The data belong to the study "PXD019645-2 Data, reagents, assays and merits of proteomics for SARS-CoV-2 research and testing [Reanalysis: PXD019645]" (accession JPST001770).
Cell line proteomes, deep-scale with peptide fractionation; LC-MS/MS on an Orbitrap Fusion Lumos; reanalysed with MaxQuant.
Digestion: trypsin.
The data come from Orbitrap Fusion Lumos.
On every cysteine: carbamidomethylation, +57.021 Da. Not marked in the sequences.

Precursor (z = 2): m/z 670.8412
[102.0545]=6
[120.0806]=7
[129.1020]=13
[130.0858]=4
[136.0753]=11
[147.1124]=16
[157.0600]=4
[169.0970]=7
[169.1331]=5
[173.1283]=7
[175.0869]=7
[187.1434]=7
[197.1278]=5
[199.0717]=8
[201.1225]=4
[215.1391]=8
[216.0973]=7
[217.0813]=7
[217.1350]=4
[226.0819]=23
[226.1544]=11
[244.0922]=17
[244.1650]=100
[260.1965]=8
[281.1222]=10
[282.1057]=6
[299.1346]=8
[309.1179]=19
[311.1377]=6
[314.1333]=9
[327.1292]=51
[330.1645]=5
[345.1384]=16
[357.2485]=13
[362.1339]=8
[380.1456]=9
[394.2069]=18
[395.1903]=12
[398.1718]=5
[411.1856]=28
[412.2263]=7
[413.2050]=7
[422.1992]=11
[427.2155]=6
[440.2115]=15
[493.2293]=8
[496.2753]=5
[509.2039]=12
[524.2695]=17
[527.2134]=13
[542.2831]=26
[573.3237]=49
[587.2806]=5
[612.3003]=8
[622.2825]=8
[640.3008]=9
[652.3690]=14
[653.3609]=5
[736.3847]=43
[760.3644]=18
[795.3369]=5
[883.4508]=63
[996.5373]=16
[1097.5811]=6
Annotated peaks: a1 at 102.0545; imm. F at 120.0806; y1-H2O at 129.1020; y1-NH3 at 130.0858; imm. Y at 136.0753; y1 at 147.1124; internal TL-CO at 187.1434; internal TL-H2O at 197.1278; internal SE-H2O at 199.0717; internal TL at 215.1391; a2 at 216.0973; internal SE at 217.0813; b2-H2O at 226.0819; y2-H2O at 226.1544; b2 at 244.0922; y2 at 244.1650; internal FY at 311.1377; b3-H2O at 327.1292; internal SEI at 330.1645; b3 at 345.1384; y3 at 357.2485; internal YSE-H2O at 362.1339; internal YSE at 380.1456; internal FYS at 398.1718; internal SEIP at 427.2155; b4-H2O at 440.2115; internal YSEI at 493.2293; internal FYSE at 527.2134; y5 at 573.3237; b5-H2O at 587.2806; y6 at 736.3847; y7 at 883.4508; y8 at 996.5373; y9 at 1097.5811
Potential peptides:
1) ENTLFYSEIPK	secure
Modifications: none | Molecular formula: C62H93N13O20 | Monoisotopic mass: 1339.6660 Da | Mass error: +1.4 ppm | Bonds covered: 8 of 10 | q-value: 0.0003 | Measured neutral mass: 1339.668 Da | Order taken from the database: E1-N2, S7-E8